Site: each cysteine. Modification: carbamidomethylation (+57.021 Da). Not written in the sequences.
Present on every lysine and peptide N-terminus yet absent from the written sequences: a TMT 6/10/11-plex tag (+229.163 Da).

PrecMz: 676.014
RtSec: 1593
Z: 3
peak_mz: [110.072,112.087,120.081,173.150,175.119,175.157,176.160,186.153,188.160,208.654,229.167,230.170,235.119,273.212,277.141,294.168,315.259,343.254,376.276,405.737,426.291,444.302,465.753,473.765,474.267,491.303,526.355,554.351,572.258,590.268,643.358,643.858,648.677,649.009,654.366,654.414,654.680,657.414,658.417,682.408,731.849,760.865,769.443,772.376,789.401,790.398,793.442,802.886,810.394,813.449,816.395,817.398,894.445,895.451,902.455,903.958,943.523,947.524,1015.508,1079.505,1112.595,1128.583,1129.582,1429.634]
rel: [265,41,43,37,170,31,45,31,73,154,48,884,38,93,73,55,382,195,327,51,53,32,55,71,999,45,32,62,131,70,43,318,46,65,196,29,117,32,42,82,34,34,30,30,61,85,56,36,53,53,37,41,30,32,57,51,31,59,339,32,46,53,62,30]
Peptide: IM(ox)QQMSDHRYDK
Confidence: 60%
Not ruled out: IMQQM(ox)SDHRYDK (prob. 40%)
The fragments leave the site open.
From protein: N(G),N(G)-dimethylarginine dimethylaminohydrolase 1 (DDAH1, O94760)
Precursor neutral mass: 2025.020 Da
Peak assignments, taking the likeliest candidate:
m/z 110.072: imm. H
m/z 112.087: imm. R-NH3
m/z 230.170: tag ion
m/z 315.259: a1
m/z 343.254: b1
m/z 376.276: y1
m/z 405.737: y4(2+)
m/z 426.291: b2-CH4SO
m/z 465.753: y5-NH3(2+)
m/z 474.267: y5(2+)
m/z 491.303: y2
m/z 554.351: b3-CH4SO
m/z 572.258: internal DHRY
m/z 654.366: y3
m/z 654.680: prec-CH4SO(3+)
m/z 682.408: b4-CH4SO
m/z 793.442: y4-NH3
m/z 813.449: b5-CH4SO
m/z 947.524: y5
m/z 1015.508: b7-CH4SO
m/z 1079.505: b7

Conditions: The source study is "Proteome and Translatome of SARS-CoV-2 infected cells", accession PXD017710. The sample was prepared from Homo sapiens. Conditions of this sample: run type: fraction series; material: cells; fraction: 7. Proteins were subjected to digestion with trypsin. Instrument used: Q Exactive HF. Fragmentation used: HCD.